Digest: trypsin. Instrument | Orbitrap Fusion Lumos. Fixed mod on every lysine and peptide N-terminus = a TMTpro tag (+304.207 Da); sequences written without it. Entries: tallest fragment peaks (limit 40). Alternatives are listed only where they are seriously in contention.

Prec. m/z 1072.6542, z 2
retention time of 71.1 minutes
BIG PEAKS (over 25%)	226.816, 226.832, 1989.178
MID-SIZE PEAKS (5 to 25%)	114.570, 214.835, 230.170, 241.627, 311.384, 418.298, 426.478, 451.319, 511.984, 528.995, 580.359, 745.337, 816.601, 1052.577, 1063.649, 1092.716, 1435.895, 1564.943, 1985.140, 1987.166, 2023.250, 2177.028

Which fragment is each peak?
y_1 451.319; y_2 580.359; y_6 1052.577; b_1 418.298; b_4 1092.716; b_7 1435.895; b_8 1564.943; precursor-H2O²⁺ 1063.649

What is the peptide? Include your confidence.
LLKETLEEEK
How sure: 0.99

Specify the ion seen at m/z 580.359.
The signal at m/z 580.359 is annotated y_2: the last 2 residues (EK), charge 1+.

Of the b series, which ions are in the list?
b1, b4, b7 and b8.

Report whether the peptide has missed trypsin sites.
n = 1; after K3.

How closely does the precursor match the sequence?
The mass error is +0.8 ppm, as the calculated m/z is 1072.6534.